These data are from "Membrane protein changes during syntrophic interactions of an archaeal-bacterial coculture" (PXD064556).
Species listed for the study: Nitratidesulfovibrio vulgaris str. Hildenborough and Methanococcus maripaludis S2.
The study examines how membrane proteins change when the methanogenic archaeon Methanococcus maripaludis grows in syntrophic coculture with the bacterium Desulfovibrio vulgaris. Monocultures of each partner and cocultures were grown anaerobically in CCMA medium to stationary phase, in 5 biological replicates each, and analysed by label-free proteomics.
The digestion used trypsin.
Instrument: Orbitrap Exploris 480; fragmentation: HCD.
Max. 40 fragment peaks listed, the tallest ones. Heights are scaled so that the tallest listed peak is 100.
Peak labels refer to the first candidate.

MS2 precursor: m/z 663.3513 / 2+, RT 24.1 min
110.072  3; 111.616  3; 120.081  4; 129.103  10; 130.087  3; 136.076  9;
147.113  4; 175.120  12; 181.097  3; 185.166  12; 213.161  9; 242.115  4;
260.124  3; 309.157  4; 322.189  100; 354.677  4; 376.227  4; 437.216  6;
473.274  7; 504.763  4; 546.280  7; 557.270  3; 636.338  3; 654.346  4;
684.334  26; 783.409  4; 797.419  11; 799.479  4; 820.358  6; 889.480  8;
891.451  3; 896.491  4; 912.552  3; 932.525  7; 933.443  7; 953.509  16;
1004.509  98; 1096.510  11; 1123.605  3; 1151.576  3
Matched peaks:
120.081 imm. F
136.076 imm. Y
175.120 y1
185.166 a2
213.161 b2
322.189 y2
354.677 y5²⁺
376.227 b3
437.216 y3
557.270 y8²⁺
654.346 prec-H2O²⁺
820.358 y6-NH3
889.480 b7
933.443 y7-NH3
1004.509 b8
1096.510 y8-NH3
1151.576 b9
Peptide: VLYIERDDFR [secure]
Mods: none; Molecular formula: C60H92N16O18; Monoisotopic mass: 1324.6776 Da; Mass error: +7.9 ppm; Explained intensity: 68%; Backbone bonds with an ion: 6 of 9; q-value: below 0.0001; Protein match: Glutamine--tRNA ligase (glnS, Q727A5); Position in protein: 396-405; Species: Nitratidesulfovibrio vulgaris; Measured neutral mass: 1324.688 Da; Order not fixed by the main ion series: V1-L2, I4-E5, R6-D7